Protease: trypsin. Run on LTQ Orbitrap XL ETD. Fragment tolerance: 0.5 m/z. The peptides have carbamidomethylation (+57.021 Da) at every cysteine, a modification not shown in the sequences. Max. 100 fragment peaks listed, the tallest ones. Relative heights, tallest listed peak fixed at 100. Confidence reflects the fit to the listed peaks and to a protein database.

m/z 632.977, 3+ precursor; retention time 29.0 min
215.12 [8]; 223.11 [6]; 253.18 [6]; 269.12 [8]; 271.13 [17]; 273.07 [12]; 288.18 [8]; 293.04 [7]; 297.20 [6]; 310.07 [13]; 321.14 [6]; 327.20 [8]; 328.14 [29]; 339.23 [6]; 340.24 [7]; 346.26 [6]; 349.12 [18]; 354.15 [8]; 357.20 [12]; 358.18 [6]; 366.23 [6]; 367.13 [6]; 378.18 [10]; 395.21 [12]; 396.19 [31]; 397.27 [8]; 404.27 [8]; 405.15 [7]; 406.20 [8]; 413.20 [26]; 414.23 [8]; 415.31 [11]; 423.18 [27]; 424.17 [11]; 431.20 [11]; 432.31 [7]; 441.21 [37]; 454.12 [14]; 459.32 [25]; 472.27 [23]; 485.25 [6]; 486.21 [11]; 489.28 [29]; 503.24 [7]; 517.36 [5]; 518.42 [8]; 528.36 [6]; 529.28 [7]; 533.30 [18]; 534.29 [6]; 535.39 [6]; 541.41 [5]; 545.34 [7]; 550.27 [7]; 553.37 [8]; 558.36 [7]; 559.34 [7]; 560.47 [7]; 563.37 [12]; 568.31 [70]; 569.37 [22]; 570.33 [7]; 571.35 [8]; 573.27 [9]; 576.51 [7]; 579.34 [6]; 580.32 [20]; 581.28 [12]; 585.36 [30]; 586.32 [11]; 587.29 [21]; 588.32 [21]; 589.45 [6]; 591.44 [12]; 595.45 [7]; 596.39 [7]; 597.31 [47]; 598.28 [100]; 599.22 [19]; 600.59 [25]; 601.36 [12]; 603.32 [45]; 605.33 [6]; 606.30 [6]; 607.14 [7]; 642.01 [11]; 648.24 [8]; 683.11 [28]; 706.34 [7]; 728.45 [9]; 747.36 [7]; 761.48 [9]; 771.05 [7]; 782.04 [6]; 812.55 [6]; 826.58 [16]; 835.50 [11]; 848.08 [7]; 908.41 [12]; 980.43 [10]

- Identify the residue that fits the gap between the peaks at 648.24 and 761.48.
  The distance between the peaks is 113.24, which fits the residue mass of leucine or isoleucine (L/I), 113.08.

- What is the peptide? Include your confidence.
  AREEELHDRLDESAAR (99%)

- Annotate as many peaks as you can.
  {"598.28": "b5-NH3", "597.31": "b5-H2O", "585.36": "y10^2+", "683.11": "b11^2+", "459.32": "y8^2+", "599.22": "b5-NH3 isotope", "533.30": "y5", "826.58": "b14^2+ or y14-H2O^2+", "357.20": "b3", "835.50": "y14^2+", "486.21": "b4", "642.01": "y11^2+", "980.43": "b8", "761.48": "y7", "728.45": "b6", "404.27": "y4", "648.24": "y6", "706.34": "y12^2+", "771.05": "y13^2+", "747.36": "b12^2+", "534.29": "y5 isotope"}

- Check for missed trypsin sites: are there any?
  It contains 2, located after R2 and R9.

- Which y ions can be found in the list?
  y4, y5, y6, y7, y8, y10, y11, y12, y13 and y14.